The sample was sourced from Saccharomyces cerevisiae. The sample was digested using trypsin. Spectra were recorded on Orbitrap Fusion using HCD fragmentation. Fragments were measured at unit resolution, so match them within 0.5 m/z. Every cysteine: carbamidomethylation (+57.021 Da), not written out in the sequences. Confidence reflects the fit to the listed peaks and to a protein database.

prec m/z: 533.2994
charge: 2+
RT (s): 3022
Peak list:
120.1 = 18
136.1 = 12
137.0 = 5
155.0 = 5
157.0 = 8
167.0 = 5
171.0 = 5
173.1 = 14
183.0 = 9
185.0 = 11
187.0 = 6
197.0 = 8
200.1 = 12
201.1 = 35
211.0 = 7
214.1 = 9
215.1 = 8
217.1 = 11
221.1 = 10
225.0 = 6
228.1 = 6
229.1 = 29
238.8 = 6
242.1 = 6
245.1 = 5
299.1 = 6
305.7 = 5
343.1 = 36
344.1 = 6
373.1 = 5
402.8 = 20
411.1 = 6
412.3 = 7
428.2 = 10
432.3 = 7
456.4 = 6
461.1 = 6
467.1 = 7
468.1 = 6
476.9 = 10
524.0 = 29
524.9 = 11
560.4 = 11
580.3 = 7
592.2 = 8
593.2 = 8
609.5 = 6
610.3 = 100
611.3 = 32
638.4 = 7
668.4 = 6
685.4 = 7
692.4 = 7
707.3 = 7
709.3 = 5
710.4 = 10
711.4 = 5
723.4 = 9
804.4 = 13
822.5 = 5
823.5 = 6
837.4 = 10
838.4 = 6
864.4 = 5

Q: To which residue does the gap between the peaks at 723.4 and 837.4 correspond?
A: Difference 114.0, in line with asparagine (N) (residue mass 114.0).

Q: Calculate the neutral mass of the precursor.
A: Subtract 1.00728 from the m/z and multiply the result by 2: 1064.584 Da.

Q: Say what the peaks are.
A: 185.0 is y1, 299.1 is y2, 412.3 is y3, 610.3 is y5, 305.7 is y5++, 723.4 is y6, 837.4 is y7, 229.1 is b2, 343.1 is b3, 211.0 is b2-H2O, 864.4 is b8-NH3, 201.1 is a2, 428.2 is a4, 611.3 is y5 iso1, 838.4 is y7 iso1

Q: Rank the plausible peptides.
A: DLNIPTLNR[Label:13C(6)15N(4)] (confidence 0.99)

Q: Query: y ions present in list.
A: y1, y2, y3, y5, y6 and y7.

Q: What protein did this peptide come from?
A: 60S ribosomal subunit assembly/export protein LOC1 (LOC1, P43586), residues 74 to 82.